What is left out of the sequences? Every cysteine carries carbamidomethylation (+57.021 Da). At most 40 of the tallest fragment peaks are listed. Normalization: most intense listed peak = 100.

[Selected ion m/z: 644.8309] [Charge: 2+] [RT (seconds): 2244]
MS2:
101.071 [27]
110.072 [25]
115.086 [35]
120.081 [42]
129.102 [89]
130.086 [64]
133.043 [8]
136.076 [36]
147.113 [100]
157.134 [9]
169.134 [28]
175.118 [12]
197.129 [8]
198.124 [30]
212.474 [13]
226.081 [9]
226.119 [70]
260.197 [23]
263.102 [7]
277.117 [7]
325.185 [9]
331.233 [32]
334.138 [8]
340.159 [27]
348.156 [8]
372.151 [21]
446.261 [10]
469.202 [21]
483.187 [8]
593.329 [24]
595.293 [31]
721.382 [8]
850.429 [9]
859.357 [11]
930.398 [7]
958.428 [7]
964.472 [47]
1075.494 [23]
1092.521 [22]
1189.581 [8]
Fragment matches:
y1: 147.113
y1-H2O: 129.102
internal PQ: 226.119
y1-NH3: 130.086
y8: 964.472
imm. F: 120.081
y3: 331.233
y10++: 595.293
internal PQ-CO: 198.124
a2: 169.134
imm. Q: 101.071
internal PQN: 340.159
y5: 593.329
y2: 260.197
y9-NH3: 1075.494
y9: 1092.521
internal QNE: 372.151
internal PQNE: 469.202
y4: 446.261
b3: 325.185
y7: 850.429
b2: 197.129
y6: 721.382
y10: 1189.581
internal FDA: 334.138
internal FD: 263.102
b8: 958.428
Call: VPQNEQFDAIK
Estimated confidence: high, 99%
Next best: none in contention
Modified residues: none
Molecular formula: C57H89N15O19
Calculated mass: 1287.6459 Da
Intensity explained: 81%
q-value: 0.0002
Stretches of unproven order: none

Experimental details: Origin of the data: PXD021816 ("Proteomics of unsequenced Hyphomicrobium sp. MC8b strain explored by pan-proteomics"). Sample species: Hyphomicrobium sp. MC8b. The sample: strain: MC8b; material: cells; medium: mineral minimal medium; time: exponential phase; genome: PRJEB40967. The proteins had been digested by trypsin. Spectra from Q Exactive HF.